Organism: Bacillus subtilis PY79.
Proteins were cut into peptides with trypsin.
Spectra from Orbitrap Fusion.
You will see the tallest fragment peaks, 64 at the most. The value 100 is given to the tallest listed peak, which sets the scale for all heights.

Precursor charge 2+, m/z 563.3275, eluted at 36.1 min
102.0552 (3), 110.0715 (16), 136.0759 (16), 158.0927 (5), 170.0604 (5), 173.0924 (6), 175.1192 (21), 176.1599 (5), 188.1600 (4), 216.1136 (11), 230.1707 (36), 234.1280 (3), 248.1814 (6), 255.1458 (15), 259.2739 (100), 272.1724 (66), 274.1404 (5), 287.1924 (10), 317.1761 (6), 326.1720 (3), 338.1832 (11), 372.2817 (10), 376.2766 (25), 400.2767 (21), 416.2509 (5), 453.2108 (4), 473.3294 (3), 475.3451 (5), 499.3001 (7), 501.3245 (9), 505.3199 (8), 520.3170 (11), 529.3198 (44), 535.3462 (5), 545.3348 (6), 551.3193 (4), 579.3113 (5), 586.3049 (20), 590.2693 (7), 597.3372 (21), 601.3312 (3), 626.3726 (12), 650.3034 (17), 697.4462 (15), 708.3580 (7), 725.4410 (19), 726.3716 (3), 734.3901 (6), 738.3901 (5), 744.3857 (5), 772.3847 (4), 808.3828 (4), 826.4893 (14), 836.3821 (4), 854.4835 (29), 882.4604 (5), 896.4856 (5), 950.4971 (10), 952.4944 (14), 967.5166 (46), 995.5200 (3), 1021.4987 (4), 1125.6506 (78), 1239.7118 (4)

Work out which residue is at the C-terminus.
Arginine, written R.

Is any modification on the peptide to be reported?
Yes, the peptide bears a TMT 6/10/11-plex tag on the N-terminus.

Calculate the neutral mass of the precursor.
The calculation (m/z − 1.00728) × 2 returns 1124.640 Da.

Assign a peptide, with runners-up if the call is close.
1. (+229.16)-GLEPVEPR, very high

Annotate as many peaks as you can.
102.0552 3 E immonium
110.0715 16 none
136.0759 16 none
158.0927 5 y1-NH3
170.0604 5 none
173.0924 6 none
175.1192 21 y1
176.1599 5 none
188.1600 4 none
216.1136 11 none
230.1707 36 whole tag
234.1280 3 none
248.1814 6 none
255.1458 15 y2-NH3
259.2739 100 none
272.1724 66 y2
274.1404 5 none
287.1924 10 b1
317.1761 6 none
326.1720 3 int. EPV
338.1832 11 none
372.2817 10 a2
376.2766 25 none
400.2767 21 b2
416.2509 5 none
453.2108 4 none
473.3294 3 none
475.3451 5 none
499.3001 7 none
501.3245 9 a3
505.3199 8 none
520.3170 11 none
529.3198 44 b3
535.3462 5 none
545.3348 6 none
551.3193 4 none
579.3113 5 none
586.3049 20 none
590.2693 7 none
597.3372 21 y5
601.3312 3 none
626.3726 12 b4
650.3034 17 none
697.4462 15 a5
708.3580 7 none
725.4410 19 b5
726.3716 3 none
734.3901 6 none
738.3901 5 none
744.3857 5 none
772.3847 4 none
808.3828 4 none
826.4893 14 a6
836.3821 4 none
854.4835 29 b6
882.4604 5 none
896.4856 5 none
950.4971 10 none
952.4944 14 none
967.5166 46 none
995.5200 3 none
1021.4987 4 none
1125.6506 78 precursor
1239.7118 4 none

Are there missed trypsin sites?
Zero missed sites.

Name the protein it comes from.
Citrate synthase 2 (citZ, P39120), residues 140 to 147.

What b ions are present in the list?
b1, b2, b3, b4, b5 and b6.